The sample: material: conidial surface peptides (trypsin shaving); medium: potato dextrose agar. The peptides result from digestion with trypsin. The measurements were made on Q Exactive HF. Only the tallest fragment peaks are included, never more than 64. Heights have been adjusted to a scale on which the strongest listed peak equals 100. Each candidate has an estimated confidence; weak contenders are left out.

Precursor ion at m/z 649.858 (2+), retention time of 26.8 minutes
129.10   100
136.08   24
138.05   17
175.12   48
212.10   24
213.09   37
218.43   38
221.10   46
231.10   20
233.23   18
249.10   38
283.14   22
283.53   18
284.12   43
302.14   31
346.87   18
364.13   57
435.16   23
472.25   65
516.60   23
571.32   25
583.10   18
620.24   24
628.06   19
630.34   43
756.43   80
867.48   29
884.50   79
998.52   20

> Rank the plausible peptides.
  ETAIQGKVPAER (0.99)

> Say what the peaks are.
175.12 (y1) | 213.09 (b2-18) | 231.10 (b2) | 284.12 (b3-18) | 302.14 (b3) | 472.25 (y4) | 571.32 (y5) | 756.43 (y7) | 867.48 (y8-17) | 884.50 (y8)

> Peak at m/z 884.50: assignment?
m/z 884.50: y8, the last 8 residues (QGKVPAER), charge 1+.

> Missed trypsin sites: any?
1: after K7.